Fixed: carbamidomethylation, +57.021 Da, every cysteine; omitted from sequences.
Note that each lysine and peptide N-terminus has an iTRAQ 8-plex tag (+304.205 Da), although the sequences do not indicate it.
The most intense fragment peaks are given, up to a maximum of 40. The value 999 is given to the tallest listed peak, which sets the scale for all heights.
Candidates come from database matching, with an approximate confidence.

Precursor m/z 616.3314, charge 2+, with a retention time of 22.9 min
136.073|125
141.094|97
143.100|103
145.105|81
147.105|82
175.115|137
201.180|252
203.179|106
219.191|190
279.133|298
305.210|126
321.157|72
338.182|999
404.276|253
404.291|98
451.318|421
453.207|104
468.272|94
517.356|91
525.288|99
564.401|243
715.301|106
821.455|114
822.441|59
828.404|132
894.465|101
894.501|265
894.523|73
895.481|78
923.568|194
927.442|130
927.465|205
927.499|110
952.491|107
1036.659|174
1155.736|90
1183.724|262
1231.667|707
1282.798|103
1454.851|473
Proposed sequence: VIFDDYR
Conf.: 95%
PTMs: only the fixed ones | Molecular formula: C50[13C]7H86N13[15N]O16 | Calculated monoisotopic mass: 1230.6551 Da | Matched intensity: 30% | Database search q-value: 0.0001 | Protein's organism: Arachis hypogaea | Precursor neutral mass: 1230.648 Da | Order not fixed by the main ion series: F3-D4, Y6-R7
Assigned peaks:
136.073	imm Y
305.210	cleaved tag
321.157	y2-NH3
338.182	y2
404.276	b1
453.207	y3
517.356	b2
715.301	y5
828.404	y6
894.501	b5

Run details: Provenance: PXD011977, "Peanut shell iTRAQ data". Sample from Arachis hypogaea. The proteins had been digested by trypsin. Spectra from TripleTOF 5600.